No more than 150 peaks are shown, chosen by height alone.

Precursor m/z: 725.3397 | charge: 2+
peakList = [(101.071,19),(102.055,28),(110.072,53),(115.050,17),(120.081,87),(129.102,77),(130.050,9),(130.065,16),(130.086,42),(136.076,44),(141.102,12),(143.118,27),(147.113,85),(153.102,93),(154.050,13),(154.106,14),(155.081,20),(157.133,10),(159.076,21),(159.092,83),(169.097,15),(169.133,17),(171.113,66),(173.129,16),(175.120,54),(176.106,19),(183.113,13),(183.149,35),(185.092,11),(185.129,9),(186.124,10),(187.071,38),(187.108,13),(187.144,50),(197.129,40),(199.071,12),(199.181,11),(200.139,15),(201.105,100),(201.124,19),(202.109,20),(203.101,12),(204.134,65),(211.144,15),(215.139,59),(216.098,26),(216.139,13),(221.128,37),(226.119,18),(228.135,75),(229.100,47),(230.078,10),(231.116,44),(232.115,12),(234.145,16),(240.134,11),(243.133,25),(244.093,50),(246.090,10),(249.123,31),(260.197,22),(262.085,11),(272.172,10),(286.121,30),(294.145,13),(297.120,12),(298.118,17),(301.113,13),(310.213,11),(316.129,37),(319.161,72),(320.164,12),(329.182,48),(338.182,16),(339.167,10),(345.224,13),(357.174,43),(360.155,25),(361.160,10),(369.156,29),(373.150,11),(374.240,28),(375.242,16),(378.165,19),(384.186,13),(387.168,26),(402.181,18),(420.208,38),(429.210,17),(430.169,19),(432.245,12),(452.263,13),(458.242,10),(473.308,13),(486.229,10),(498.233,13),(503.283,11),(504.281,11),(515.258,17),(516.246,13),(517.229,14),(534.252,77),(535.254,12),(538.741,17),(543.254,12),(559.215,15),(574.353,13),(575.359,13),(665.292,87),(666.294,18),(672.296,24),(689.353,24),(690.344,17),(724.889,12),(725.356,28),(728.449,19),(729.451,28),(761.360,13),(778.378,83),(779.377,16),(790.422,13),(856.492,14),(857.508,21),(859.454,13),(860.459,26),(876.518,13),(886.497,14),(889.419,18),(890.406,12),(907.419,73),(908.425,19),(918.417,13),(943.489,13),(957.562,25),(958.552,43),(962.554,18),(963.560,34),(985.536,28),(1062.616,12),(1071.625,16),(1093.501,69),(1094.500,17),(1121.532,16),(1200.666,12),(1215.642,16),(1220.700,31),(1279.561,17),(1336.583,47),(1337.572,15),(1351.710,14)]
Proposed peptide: IGGEWELMNTDGK (prob. 99%)
Molecular formula: C62H96N16O22S
Calculated monoisotopic mass: 1448.6606 Da
Backbone bonds with an ion: 12 of 12
Organism: Caenorhabditis elegans
Annotated peaks: y1 at 147.113; y2 at 204.134; y3 at 319.161; y4 at 420.208; y5 at 534.252; y6 at 665.292; y7 at 778.378; y8 at 907.419; y9 at 1093.501; y11 at 1279.561; y12 at 1336.583; b2 at 171.113; b3 at 228.135; b4 at 357.174; b5 at 543.254; b6 at 672.296; y1-H2O at 129.102; y1-NH3 at 130.086; y2-H2O at 186.124; y2-NH3 at 187.108; y5-H2O at 516.246; y5-NH3 at 517.229; y9-NH3++ at 538.741; b2-H2O at 153.102; b4-H2O at 339.167; a2 at 143.118; a3 at 200.139; a4 at 329.182; a5 at 515.258; int(GGE) at 244.093; int(GEW) at 373.150; int(WEL) at 429.210; int(GGEW) at 430.169; imm(E) at 102.055; imm(W) at 159.092; b2-H2O 13C at 154.106; y3 13C at 320.164; y5 13C at 535.254; y6 13C at 666.294; y7 13C at 779.377; y8 13C at 908.425; y9 13C at 1094.500

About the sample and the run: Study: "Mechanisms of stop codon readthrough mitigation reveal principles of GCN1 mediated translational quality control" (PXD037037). The study covers Caenorhabditis elegans and Homo sapiens. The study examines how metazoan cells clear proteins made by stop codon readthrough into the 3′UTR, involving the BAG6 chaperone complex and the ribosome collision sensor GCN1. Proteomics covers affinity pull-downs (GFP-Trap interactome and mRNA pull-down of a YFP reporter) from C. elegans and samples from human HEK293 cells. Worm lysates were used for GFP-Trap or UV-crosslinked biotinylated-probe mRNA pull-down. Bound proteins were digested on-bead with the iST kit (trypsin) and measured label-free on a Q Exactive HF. Cleavage enzyme: trypsin. Measured on Q Exactive HF (HCD).